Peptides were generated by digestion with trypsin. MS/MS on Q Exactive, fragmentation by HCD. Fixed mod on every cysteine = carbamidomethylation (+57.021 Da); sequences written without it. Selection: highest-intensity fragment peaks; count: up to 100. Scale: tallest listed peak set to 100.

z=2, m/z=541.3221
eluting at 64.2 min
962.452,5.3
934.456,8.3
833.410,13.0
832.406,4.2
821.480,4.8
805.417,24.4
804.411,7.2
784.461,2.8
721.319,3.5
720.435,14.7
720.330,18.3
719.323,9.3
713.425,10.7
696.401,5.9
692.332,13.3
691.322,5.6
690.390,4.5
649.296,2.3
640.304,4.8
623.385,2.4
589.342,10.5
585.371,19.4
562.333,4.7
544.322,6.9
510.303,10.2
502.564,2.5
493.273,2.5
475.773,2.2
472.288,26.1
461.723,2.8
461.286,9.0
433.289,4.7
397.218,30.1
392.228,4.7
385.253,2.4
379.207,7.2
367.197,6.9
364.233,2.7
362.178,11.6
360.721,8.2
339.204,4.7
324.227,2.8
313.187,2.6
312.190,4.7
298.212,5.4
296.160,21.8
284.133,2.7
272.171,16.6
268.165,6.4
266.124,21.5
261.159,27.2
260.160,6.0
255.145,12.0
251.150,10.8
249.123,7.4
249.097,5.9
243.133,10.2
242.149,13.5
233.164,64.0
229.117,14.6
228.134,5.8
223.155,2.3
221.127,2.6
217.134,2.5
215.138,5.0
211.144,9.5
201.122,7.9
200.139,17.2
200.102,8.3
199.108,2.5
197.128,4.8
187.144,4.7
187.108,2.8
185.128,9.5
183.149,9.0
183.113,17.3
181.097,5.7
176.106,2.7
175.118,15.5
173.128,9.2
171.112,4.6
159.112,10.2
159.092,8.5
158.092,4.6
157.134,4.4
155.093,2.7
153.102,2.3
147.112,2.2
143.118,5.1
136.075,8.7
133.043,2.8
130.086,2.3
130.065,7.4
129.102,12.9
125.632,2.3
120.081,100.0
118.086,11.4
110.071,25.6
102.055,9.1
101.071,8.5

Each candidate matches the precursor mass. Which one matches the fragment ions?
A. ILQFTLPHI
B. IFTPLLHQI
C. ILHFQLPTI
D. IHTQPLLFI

It is B, IFTPLLHQI. Count the b and y ions that match: 1 for A, 9 for B, 2 for C and 3 for D.

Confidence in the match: very strong
Labelled peaks: 260.160 y2, 397.218 y3, 510.303 y4, 623.385 y5, 720.435 y6, 360.721 y6++, 821.480 y7, 261.159 b2, 475.773 b8++, 242.149 y2-H2O, 243.133 y2-NH3, 379.207 y3-H2O, 493.273 y4-NH3, 233.164 a2, 312.190 int(TPL), 324.227 int(PLL), 364.233 int(LLH), 461.286 int(PLLH), 589.342 int(PLLHQ), 101.071 Q immonium, 110.071 H immonium, 120.081 F immonium